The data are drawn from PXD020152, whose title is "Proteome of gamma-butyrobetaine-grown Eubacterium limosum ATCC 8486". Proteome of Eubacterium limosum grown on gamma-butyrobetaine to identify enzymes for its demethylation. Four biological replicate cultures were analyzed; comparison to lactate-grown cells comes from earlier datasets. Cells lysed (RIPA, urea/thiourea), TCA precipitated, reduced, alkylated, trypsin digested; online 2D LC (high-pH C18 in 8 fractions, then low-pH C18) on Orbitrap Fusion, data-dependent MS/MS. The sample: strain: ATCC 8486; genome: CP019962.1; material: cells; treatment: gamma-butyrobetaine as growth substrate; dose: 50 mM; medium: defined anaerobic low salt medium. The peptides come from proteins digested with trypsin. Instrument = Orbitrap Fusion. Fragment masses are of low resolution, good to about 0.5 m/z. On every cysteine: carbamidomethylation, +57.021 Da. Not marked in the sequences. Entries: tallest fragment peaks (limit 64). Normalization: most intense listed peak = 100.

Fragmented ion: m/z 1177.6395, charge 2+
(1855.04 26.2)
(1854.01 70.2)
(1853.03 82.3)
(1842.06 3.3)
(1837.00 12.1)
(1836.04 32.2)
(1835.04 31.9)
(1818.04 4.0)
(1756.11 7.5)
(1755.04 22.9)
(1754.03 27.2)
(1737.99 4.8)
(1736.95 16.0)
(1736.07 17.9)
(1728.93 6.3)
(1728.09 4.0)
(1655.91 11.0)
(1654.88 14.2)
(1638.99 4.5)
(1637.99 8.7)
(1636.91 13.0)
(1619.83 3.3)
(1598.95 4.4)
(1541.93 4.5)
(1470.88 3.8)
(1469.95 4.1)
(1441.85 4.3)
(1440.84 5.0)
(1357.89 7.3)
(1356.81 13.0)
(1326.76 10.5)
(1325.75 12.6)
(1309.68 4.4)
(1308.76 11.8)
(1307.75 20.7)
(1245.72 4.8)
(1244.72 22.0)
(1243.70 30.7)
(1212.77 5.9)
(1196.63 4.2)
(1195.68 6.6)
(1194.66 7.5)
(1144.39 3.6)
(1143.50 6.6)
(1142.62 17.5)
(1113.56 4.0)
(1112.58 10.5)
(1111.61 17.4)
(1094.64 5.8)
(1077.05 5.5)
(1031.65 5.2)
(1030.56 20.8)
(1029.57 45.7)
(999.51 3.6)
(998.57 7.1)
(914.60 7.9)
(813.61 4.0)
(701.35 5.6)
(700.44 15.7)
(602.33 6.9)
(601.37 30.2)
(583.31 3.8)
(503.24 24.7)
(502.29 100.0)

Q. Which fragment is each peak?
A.
ion	m/z
y4	502.29
y5	601.37
y6	700.44
y7	813.61
y8	914.60
y9	1029.57
y10	1142.62
y11	1243.70
y12	1356.81
y13	1469.95
y14	1598.95
y15	1728.09
b9	998.57
b10	1111.61
b11	1212.77
b12	1325.75
b13	1440.84
b14	1541.93
b15	1654.88
b16	1754.03
b17	1853.03
y5-H2O	583.31
b10-NH3	1094.64
b11-H2O	1194.66
b12-H2O	1307.75
b15-H2O	1636.91
b16-H2O	1736.07
b17-H2O	1835.04
y4 iso1	503.24
y5 iso1	602.33
y6 iso1	701.35
b9 iso1	999.51
y9 iso1	1030.56
b10 iso1	1112.58
y10 iso1	1143.50
y11 iso1	1244.72
b12 iso1	1326.76
y12 iso1	1357.89
b13 iso1	1441.85
y13 iso1	1470.88
b15-H2O iso1	1637.99
b15 iso1	1655.91
b16 iso1	1755.04
b17-H2O iso1	1836.04
b17 iso1	1854.01

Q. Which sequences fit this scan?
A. IQNSAIEELITLDTLVVPEEK
Confidence in the match: high, 99%